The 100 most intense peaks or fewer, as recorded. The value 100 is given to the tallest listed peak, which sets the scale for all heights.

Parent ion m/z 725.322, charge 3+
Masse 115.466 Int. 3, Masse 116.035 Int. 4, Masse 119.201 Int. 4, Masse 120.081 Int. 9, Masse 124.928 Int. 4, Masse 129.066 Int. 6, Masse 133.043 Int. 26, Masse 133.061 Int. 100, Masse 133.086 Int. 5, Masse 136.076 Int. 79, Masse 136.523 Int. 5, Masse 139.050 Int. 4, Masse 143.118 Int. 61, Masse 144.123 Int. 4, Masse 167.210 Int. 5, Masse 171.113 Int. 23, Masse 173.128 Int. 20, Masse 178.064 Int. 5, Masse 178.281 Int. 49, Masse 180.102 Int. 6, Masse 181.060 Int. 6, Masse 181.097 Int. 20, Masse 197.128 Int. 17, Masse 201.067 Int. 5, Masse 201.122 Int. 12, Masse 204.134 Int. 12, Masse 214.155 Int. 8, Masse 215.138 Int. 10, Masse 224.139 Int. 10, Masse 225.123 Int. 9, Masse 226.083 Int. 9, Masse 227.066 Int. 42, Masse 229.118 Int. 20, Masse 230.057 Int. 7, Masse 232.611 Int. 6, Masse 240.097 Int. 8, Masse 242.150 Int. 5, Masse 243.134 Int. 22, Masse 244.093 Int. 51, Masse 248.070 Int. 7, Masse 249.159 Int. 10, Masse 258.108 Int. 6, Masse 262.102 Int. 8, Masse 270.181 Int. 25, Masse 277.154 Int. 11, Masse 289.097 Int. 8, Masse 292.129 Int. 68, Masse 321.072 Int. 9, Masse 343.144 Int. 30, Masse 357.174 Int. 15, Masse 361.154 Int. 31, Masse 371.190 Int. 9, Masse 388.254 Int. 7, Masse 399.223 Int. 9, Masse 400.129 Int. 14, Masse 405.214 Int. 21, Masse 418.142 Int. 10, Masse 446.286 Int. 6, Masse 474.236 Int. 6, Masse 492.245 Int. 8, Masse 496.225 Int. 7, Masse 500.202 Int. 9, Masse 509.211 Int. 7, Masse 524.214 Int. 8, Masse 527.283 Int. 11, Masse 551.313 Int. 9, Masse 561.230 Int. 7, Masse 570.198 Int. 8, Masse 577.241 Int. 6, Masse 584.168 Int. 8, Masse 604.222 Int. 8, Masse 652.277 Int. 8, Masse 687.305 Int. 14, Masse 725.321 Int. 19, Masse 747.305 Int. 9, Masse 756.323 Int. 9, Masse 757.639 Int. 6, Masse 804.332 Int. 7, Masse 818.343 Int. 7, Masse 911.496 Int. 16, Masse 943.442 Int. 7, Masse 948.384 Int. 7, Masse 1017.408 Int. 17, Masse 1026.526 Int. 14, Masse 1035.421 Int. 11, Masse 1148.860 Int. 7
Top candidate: GIVEQC[Carbamidomethyl]C[Carbamidomethyl]TSIC[Carbamidomethyl]SLYQLEN
Probability correct: 99%
Next best: none in contention
Chemical formula: C89H144N24O33S3 | Theoretical neutral mass: 2172.9490 Da | Share of listed intensity explained: 46% | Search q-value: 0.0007 | Protein match: Insulin (INS, P01308) | Position in protein: 90-107 | Peptide ends: one end was not made by the enzyme | Order taken from the database: G1-I2, C6-T8, I10-L16
Identified fragments: 116.035 is y1-NH3, 133.043 is imm. C(cam), 133.061 is y1, 136.076 is imm. Y, 143.118 is a2, 144.123 is a2 iso1, 171.113 is b2, 244.093 is y2-H2O, 262.102 is y2, 270.181 is b3, 343.144 is internal-SIC[Carbamidomethyl]-H2O, 357.174 is y3-H2O, 361.154 is internal-SIC[Carbamidomethyl], 371.190 is internal-QLE, 399.223 is b4, 405.214 is internal-LYQ, 474.236 is internal-IC[Carbamidomethyl]SL, 492.245 is internal-SLYQ, 524.214 is internal-C[Carbamidomethyl]SLY, 527.283 is b5, 725.321 is precursor 3+, 948.384 is b8, 1017.408 is b9-H2O, 1035.421 is b9

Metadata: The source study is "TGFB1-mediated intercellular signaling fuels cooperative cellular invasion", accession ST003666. The sample was prepared from Homo sapiens. The sample: material: conditioned medium; strain: leader subpopulation. Enzymatic digestion was performed using trypsin. Tandem mass spectra were obtained on Thermo Orbitrap Fusion Lumos Tribrid by means of HCD fragmentation.